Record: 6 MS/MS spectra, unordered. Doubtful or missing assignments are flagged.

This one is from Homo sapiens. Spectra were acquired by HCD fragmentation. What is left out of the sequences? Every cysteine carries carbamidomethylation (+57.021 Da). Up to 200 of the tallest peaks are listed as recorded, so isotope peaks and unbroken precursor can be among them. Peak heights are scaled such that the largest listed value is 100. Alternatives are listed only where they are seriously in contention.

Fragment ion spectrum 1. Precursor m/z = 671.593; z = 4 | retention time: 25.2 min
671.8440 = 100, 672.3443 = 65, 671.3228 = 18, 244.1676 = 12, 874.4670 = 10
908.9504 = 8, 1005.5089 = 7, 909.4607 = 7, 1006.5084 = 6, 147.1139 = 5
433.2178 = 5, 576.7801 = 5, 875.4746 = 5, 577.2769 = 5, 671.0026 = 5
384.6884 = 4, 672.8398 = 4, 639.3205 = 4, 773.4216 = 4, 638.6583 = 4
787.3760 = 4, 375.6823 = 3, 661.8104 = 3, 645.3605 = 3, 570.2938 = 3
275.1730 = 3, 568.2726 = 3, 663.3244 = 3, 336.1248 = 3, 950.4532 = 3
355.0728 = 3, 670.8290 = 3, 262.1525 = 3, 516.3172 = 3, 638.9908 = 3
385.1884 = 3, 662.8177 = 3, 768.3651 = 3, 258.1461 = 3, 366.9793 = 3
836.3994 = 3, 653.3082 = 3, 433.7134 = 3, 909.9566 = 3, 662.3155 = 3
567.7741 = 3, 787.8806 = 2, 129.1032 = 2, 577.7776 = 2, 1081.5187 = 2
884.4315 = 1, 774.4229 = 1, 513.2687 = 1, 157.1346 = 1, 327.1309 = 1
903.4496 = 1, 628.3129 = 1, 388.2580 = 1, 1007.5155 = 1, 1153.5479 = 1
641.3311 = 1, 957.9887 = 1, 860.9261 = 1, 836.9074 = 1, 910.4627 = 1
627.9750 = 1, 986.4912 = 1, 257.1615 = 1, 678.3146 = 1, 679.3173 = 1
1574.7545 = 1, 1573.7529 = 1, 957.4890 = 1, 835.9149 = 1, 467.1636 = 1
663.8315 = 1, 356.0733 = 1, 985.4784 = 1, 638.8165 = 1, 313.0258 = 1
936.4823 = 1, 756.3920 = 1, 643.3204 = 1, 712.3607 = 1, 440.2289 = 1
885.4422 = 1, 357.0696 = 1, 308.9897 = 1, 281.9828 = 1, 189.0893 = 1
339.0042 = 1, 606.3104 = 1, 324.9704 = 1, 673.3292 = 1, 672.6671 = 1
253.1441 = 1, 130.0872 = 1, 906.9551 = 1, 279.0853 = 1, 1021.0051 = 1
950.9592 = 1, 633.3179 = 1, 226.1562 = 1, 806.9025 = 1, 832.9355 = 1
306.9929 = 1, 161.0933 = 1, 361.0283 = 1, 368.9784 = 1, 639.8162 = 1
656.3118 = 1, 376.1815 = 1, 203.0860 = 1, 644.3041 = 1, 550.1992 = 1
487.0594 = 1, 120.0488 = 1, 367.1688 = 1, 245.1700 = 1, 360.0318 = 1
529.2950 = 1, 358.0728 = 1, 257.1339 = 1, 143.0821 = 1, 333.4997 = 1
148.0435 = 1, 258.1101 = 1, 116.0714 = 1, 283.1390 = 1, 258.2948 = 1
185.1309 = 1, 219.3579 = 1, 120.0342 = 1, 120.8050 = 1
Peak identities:
mz,ion
147.1139,y1 +K
275.1730,y2 +Q
388.2580,y3 +I
516.3172,y4 +Q
645.3605,y5 +E
773.4216,y6 +Q
874.4670,y7 +T
1005.5089,y8 +M
576.7801,y9++ +M(ox)
903.4496,b8
129.1032,y1-H2O
130.0872,y1-NH3
257.1615,y2-H2O
258.1461,y2-NH3
756.3920,y6-NH3
567.7741,y9-H2O++
661.8104,y11-H2O++
336.1248,int(STM(ox))
467.1636,int(STM(ox)M)
568.2726,y9-H2O++ iso1
577.2769,y9++ iso1
577.7776,y9++ iso2
662.3155,y11-H2O++ iso1
662.8177,y11-H2O++ iso2
663.3244,y11-H2O++ iso3
774.4229,y6 iso1
875.4746,y7 iso1
1006.5084,y8 iso1
1007.5155,y8 iso2
Best hit: EISIDTLMAKIKSTM(ox)MTQEQIQK (low, 60%); else EISIDTLM(ox)AKIKSTMMTQEQIQK (very low, 25%)

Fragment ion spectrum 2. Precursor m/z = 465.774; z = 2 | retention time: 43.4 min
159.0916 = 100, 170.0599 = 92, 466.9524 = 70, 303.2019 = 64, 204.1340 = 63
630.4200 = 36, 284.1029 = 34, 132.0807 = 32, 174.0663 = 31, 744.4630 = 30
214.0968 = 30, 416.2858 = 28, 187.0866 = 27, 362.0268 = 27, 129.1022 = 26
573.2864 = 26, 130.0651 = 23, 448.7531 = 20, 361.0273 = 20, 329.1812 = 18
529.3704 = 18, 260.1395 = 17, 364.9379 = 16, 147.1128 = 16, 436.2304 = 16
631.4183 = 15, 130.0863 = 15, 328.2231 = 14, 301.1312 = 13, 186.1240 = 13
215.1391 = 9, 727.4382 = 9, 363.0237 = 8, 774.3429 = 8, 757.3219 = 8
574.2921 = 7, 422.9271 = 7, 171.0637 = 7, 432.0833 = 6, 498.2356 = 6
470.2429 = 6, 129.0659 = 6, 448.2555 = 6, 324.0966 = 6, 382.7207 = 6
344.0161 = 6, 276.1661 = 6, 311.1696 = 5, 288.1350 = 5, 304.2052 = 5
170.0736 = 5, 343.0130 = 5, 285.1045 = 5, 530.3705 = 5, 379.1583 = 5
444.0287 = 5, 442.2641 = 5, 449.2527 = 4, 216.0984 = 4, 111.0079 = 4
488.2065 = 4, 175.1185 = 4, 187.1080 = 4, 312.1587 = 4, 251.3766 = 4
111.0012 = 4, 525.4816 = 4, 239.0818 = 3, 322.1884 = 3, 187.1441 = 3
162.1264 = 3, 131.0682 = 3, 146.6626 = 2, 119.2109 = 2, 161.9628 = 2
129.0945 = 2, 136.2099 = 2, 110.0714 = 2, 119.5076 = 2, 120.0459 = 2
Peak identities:
mz,ion
147.1128,y1 +K
204.1340,y2 +G
303.2019,y3 +V
416.2858,y4 +I
529.3704,y5 +L
630.4200,y6 +T
744.4630,y7 +N
301.1312,b2 +WN
129.1022,y1-H2O
130.0863,y1-NH3
186.1240,y2-H2O
187.1080,y2-NH3
727.4382,y7-NH3
284.1029,b2-NH3
498.2356,b4-NH3
187.1441,int(TL-CO)
215.1391,int(TL)
216.0984,int(NT)
311.1696,int(NTL-H2O)
328.2231,int(TLI)
329.1812,int(NTL)
442.2641,int(NTLI)
159.0916,imm W
285.1045,b2-NH3 iso1
304.2052,y3 iso1
530.3705,y5 iso1
631.4183,y6 iso1
Best hit: WNTLIVGK (high, 99%)

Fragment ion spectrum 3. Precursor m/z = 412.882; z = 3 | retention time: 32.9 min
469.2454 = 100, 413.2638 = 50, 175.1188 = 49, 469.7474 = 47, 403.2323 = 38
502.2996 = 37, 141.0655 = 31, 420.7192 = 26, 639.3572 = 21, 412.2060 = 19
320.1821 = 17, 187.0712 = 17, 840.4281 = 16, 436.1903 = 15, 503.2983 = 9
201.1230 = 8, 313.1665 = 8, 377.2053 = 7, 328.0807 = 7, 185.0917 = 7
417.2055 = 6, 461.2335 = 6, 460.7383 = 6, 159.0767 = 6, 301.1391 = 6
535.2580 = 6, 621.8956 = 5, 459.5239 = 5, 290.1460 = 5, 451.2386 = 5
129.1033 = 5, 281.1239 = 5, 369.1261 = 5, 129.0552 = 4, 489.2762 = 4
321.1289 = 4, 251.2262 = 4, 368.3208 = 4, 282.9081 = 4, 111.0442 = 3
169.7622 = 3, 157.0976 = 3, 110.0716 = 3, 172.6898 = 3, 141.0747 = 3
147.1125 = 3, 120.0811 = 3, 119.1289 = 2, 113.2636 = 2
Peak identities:
mz,ion
175.1188,y1 +R
290.1460,y2 +D
403.2323,y3 +I
502.2996,y4 +V
639.3572,y5 +H
320.1821,y5++
377.2053,y6++ +N
840.4281,y7 +S
420.7192,y7++
469.2454,y8++ +P
313.1665,y8+++
187.0712,b2 +AD
159.0767,a2
157.0976,int(PS-CO)
185.0917,int(PS)
436.1903,int(PSNH)
535.2580,int(PSNHV)
110.0716,imm H
469.7474,y8++ iso1
503.2983,y4 iso1
Best hit: ADLPSNHVIDR (high, 99%)

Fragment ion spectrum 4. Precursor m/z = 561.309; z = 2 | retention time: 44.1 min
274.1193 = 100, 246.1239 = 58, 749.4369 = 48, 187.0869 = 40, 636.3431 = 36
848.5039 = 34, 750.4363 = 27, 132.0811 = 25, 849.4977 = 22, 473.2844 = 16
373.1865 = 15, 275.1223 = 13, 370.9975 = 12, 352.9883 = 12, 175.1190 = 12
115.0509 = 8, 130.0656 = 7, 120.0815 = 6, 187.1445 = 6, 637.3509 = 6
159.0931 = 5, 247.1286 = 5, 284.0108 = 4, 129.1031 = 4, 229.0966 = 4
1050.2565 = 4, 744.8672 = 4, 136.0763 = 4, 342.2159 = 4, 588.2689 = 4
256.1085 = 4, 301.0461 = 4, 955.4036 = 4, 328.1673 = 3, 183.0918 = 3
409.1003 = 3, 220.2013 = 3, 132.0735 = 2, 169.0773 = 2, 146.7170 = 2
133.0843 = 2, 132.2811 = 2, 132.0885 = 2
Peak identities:
mz,ion
175.1190,y1 +R
473.2844,y4 +NLA
636.3431,y5 +Y
749.4369,y6 +L
848.5039,y7 +V
274.1193,b2 +SW
373.1865,b3 +V
342.2159,y3-NH3
256.1085,b2-H2O
246.1239,a2
136.0763,imm Y
159.0931,imm W
247.1286,a2 iso1
275.1223,b2 iso1
637.3509,y5 iso1
750.4363,y6 iso1
Best hit: SWVLYNLAR (high, 99%)

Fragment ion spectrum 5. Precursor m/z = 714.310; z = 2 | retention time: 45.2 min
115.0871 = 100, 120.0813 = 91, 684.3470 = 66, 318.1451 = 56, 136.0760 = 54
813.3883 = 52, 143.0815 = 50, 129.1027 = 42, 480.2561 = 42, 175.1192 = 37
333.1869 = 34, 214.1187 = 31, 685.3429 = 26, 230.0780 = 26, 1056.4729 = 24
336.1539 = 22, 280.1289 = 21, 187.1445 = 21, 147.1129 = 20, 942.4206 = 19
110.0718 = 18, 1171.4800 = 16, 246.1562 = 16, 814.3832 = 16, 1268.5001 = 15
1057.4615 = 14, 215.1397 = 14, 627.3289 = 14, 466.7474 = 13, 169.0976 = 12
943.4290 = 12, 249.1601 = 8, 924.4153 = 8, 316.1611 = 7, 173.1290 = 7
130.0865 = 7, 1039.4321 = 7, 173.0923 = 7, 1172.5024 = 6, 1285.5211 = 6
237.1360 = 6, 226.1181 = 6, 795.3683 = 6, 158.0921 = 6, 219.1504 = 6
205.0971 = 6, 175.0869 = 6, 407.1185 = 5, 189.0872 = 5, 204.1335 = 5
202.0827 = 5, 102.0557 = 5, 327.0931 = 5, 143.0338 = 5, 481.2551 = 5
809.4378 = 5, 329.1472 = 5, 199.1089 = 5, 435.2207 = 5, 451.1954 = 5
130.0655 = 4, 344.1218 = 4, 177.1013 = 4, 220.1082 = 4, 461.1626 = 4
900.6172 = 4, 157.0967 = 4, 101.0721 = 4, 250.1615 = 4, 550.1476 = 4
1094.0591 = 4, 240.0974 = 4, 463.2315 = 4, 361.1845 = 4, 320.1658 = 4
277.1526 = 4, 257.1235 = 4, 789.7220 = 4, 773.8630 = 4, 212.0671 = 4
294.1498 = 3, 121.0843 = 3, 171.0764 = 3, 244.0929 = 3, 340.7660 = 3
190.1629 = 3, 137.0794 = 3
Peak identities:
mz,ion
175.1192,y1 +R
246.1562,y2 +A
333.1869,y3 +S
480.2561,y4 +F
627.3289,y5 +F
684.3470,y6 +G
813.3883,y7 +E
942.4206,y8 +E
1056.4729,y9 +N
143.0815,b1 +(carb)-V
257.1235,b2 +N
158.0921,y1-NH3
316.1611,y3-NH3
463.2315,y4-NH3
795.3683,y7-H2O
924.4153,y8-H2O
1039.4321,y9-NH3
1268.5001,y11-NH3
240.0974,b2-NH3
115.0871,a1
177.1013,int(GF-CO)
202.0827,int(ND-CO)
205.0971,int(GF)
230.0780,int(ND)
244.0929,int(NE)
344.1218,int(NDN)
102.0557,imm E
120.0813,imm F
121.0843,imm F iso1
481.2551,y4 iso1
943.4290,y8 iso1
Best hit: (carb)-VNDNEEGFFSAR (high, 99%)

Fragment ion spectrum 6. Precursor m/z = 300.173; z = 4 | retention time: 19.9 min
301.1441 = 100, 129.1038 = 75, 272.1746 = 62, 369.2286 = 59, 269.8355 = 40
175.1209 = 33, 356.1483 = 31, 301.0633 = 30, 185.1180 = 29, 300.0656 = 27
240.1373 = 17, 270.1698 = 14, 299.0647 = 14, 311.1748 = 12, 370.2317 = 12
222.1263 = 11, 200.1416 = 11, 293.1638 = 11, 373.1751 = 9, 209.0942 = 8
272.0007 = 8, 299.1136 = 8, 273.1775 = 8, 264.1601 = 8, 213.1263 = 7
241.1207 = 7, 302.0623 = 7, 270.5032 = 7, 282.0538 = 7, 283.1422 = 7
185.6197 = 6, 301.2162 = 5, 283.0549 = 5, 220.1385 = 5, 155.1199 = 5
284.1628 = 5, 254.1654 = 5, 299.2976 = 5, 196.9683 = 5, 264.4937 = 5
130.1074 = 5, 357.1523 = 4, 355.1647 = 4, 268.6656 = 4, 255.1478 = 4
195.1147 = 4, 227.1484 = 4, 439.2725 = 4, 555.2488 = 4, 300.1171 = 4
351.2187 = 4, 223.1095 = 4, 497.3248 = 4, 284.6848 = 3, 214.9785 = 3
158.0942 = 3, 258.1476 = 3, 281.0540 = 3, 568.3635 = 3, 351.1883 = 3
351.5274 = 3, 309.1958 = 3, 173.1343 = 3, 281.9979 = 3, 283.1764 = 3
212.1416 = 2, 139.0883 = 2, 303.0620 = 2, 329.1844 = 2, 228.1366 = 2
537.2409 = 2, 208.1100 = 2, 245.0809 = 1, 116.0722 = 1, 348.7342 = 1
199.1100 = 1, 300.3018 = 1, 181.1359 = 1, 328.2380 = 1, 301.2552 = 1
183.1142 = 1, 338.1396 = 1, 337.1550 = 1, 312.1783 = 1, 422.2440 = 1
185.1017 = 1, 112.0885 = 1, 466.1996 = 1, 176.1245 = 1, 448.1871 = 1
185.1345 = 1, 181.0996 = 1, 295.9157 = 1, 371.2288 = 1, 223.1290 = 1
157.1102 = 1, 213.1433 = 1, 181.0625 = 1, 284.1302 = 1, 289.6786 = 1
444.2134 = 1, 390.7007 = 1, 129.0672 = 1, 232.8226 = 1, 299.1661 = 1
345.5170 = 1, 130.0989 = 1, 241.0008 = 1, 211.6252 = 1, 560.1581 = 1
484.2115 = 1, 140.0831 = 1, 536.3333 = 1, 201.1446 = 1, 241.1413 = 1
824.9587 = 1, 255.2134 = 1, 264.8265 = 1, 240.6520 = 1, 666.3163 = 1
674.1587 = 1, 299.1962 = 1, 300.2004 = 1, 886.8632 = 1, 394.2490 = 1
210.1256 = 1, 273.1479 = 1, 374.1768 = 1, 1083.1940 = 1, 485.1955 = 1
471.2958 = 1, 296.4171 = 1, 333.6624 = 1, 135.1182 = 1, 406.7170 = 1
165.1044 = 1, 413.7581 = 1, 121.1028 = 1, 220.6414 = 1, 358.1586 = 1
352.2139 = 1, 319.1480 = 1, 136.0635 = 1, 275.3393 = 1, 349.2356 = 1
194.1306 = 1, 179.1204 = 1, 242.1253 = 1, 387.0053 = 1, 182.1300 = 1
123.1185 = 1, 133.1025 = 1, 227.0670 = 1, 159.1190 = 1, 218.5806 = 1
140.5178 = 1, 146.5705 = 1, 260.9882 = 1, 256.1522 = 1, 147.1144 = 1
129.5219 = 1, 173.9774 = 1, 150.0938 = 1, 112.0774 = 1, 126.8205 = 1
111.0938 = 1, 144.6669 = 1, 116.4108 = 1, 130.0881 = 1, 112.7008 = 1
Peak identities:
mz,ion
175.1209,y1 +R
272.1746,y2 +P
369.2286,y3 +P
185.1180,y3++
497.3248,y4 +K
568.3635,y5 +A
284.6848,y5++
348.7342,y6++ +K
232.8226,y6+++
258.1476,b2 +KE
373.1751,b3 +D
157.1102,y1-H2O
158.0942,y1-NH3
254.1654,y2-H2O
255.1478,y2-NH3
351.2187,y3-H2O
240.6520,y4-NH3++
240.1373,b2-H2O
241.1207,b2-NH3
355.1647,b3-H2O
356.1483,b3-NH3
484.2115,b4-H2O
485.1955,b4-NH3
406.7170,b7-NH3++
295.9157,prec-NH3++++
195.1147,int(PP)
200.1416,int(KA)
227.0670,int(ED-H2O)
245.0809,int(ED)
311.1748,int(EKA-H2O)
328.2380,int(KAK)
329.1844,int(EKA)
394.2490,int(AKPP)
444.2134,int(DEKA)
112.0885,imm R-NH3
176.1245,y1 iso1
185.6197,y3++ iso1
201.1446,int(KA) iso1
242.1253,b2-NH3 iso1
256.1522,y2-NH3 iso1
273.1775,y2 iso1
312.1783,int(EKA-H2O) iso1
349.2356,y6++ iso1
357.1523,b3-NH3 iso1
358.1586,b3-NH3 iso2
370.2317,y3 iso1
374.1768,b3 iso1
Best hit: KEDEKAKPPR (high, 99%)